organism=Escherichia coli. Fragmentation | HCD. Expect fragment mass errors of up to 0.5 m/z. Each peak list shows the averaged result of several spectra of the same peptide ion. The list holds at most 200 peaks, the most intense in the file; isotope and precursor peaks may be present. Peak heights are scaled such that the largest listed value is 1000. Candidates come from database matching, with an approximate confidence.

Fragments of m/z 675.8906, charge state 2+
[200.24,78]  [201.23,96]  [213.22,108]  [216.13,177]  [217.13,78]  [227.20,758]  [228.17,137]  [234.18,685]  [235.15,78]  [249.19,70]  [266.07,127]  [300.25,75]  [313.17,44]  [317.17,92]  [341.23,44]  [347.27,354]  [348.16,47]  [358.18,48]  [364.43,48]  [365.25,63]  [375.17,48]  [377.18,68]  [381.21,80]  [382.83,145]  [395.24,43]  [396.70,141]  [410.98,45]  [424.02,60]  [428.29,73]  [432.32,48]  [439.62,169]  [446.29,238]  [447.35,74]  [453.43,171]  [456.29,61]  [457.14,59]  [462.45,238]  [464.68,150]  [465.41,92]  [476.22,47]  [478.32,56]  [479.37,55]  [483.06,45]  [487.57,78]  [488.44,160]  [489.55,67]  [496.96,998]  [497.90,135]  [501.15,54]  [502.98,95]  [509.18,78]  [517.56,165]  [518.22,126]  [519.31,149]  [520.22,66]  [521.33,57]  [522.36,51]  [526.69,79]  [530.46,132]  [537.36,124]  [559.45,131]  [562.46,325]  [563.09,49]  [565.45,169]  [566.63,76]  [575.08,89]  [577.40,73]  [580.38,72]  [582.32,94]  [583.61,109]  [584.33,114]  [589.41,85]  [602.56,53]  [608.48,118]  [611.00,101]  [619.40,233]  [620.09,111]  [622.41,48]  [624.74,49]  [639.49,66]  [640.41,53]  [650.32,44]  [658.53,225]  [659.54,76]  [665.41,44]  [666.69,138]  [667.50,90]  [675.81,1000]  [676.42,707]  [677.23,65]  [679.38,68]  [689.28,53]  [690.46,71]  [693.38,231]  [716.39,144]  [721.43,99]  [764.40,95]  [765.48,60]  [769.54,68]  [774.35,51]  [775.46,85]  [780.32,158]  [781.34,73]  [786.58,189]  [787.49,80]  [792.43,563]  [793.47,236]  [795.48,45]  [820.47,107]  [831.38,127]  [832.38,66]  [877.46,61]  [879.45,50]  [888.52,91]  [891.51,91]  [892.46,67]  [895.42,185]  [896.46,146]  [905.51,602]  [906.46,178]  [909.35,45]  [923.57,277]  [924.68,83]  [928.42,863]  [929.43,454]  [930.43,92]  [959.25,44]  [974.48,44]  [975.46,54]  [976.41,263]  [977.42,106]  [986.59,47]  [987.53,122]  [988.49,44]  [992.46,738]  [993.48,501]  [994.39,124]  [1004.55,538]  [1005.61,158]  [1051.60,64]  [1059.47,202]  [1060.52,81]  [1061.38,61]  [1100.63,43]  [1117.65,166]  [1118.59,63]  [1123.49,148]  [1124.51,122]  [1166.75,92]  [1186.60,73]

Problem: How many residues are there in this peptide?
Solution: 12 residues in total.

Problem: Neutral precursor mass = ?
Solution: 1349.767 Da, where the mass equals 2 times (m/z − 1.00728).

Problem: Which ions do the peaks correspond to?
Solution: 234.18 y2+ +SK, 347.27 y3+ +L, 446.29 y4+ +V, 559.45 y5+ +I, 658.53 y6+ +V, 786.58 y7+ +Q, 923.57 y8+ +H, 462.45 y8++, 1051.60 y9+ +Q, 1166.75 y10+ +D, 619.40 y11++ +A, 300.25 b3+ +LAD, 693.38 b6+ +QHQ, 792.43 b7+ +V, 905.51 b8+ +I, 1004.55 b9+ +V, 1117.65 b10+ +L, 216.13 y2-H2O+, 769.54 y7-NH3+, 774.35 b7-H2O+, 888.52 b8-NH3+, 986.59 b9-H2O+, 987.53 b9-NH3+, 1100.63 b10-NH3+, 1186.60 b11-H2O+, 537.36 a5+, 665.41 a6+, 447.35 y4+ M+1, 659.54 y6+ M+1, 787.49 y7+ M+1, 793.47 b7+ M+1, 906.46 b8+ M+1, 924.68 y8+ M+1, 988.49 b9-NH3+ M+1, 1005.61 b9+ M+1, 1118.59 b10+ M+1

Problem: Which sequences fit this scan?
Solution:
  LADQHQVIVLSK, 99%